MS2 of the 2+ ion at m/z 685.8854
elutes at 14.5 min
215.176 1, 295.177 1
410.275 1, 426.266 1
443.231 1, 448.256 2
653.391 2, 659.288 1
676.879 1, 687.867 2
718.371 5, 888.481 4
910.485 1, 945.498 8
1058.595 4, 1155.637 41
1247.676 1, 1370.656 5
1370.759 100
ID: SKPLGGLTLEEAR, fairly high
Mods: none
Formula: C59H103N17O20
Error: -0.2 ppm
Explained intensity: 92%
Backbone bonds with an ion: 5 of 12
Source protein: TraB/GumN family protein (Amuc_1419, B2UKW9)
Species: Akkermansia muciniphila
Order not shown by the fragments: S1-K2, G6-L7, T8-R13
Fragment annotation:
215.176 1 = unassigned, 295.177 1 = b3-H2O
410.275 1 = unassigned, 426.266 1 = b4
443.231 1 = unassigned, 448.256 2 = unassigned
653.391 2 = b7, 659.288 1 = unassigned
676.879 1 = precursor-H2O²⁺, 687.867 2 = unassigned
718.371 5 = y6, 888.481 4 = y8
910.485 1 = unassigned, 945.498 8 = y9
1058.595 4 = y10, 1155.637 41 = y11
1247.676 1 = unassigned, 1370.656 5 = unassigned
1370.759 100 = precursor

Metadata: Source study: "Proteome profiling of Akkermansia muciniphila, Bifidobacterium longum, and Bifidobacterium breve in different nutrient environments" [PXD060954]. Sample from Akkermansia muciniphila ATCC BAA-835. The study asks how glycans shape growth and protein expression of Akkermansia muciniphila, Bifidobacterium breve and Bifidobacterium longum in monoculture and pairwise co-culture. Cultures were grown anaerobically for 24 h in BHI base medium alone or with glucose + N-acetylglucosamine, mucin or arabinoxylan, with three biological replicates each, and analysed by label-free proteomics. Conditions of this sample: strain: ATCC BAA-835; treatment: monoculture; medium: BHI base medium; material: cell pellet; time: 24 h. Proteolysis was carried out with trypsin. Run on timsTOF Pro.